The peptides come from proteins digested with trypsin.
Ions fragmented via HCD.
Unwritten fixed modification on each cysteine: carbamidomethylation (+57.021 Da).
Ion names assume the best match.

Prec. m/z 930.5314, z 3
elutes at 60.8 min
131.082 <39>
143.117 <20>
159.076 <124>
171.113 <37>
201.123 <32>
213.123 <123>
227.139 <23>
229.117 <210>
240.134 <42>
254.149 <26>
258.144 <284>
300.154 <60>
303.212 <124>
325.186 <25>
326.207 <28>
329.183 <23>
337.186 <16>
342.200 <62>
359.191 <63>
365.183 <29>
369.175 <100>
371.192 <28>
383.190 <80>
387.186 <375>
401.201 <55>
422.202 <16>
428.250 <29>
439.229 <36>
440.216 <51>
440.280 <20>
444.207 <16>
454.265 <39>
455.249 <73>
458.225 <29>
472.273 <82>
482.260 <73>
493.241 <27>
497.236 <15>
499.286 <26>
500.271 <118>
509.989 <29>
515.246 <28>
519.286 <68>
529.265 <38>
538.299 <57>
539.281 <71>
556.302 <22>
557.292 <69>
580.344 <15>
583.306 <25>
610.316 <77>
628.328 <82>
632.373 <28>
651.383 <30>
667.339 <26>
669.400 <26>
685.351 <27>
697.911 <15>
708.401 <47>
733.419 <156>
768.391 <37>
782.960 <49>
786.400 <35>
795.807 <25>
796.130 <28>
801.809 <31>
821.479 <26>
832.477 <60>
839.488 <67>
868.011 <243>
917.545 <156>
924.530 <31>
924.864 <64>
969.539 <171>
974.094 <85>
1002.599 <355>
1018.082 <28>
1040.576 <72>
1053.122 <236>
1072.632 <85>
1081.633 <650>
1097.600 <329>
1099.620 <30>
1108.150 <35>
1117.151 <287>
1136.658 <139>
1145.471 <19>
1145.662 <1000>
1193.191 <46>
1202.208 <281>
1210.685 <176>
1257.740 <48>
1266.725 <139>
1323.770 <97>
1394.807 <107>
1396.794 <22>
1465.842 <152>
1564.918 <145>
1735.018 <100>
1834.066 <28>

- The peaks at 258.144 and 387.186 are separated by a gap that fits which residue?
  The residue mass of glutamate (E) is 129.043, which matches the gap of 129.042.

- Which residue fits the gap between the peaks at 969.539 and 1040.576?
  The gap amounts to 71.037; the matching residue is alanine (A) at residue mass 71.037.

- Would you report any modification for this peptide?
  No modifications to list.

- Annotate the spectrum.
  y24^2 1145.662; y22^2 1081.633; b4 387.186; y20^2 1002.599; y10 1097.600; y23^2 1117.151; b3 258.144; y25^2 1202.208; y17^2 868.011; y21^2 1053.122; internal VE 229.117; y11 1210.685; y8 969.539; y6 733.419; y18^2 917.545; y14 1465.842; y15 1564.918; y24-H2O^2 1136.658; y26^2 1266.725; b2 159.076; y2 303.212; b5 500.271; y13 1394.807; y17 1735.018; b4-H2O 369.175; y12 1323.770; y19^2 974.094; y22-H2O^2 1072.632; b7 628.328; a5 472.273; b7-H2O 610.316; b5-H2O 482.260; y9 1040.576; b6-H2O 539.281; b6 557.292; y4 519.286; precursor-NH3^3 924.864; a4 359.191; internal VEL 342.200; internal AVE 300.154; y15^2 782.960; y25-H2O^2 1193.191; b3-H2O 240.134; a2 131.082; b9-H2O 768.391; internal AV 171.113; b9 786.400; y23-H2O^2 1108.150; internal VT 201.123; precursor-H2O^3 924.530; y5 632.373; internal ELGA 371.192; b8 685.351; b8-H2O 667.339; internal GTGL 329.183; internal AV-CO 143.117; y13^2 697.911

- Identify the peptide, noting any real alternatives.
  SAVELGAGTGLVGIVAALLGAHVTITDRK [99%]

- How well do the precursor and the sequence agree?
  The expected m/z is 930.5343, making the error -3.1 ppm.

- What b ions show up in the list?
  b2, b3, b4, b5, b6, b7, b8 and b9.

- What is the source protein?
  Protein N-lysine methyltransferase METTL21A (METTL21A, Q8WXB1), residues 68 to 96.

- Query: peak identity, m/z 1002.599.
  At m/z 1002.599 the ion is y20^2, which denotes the last 20 residues (GLVGIVAALLGAHVTITDRK), charge 2+.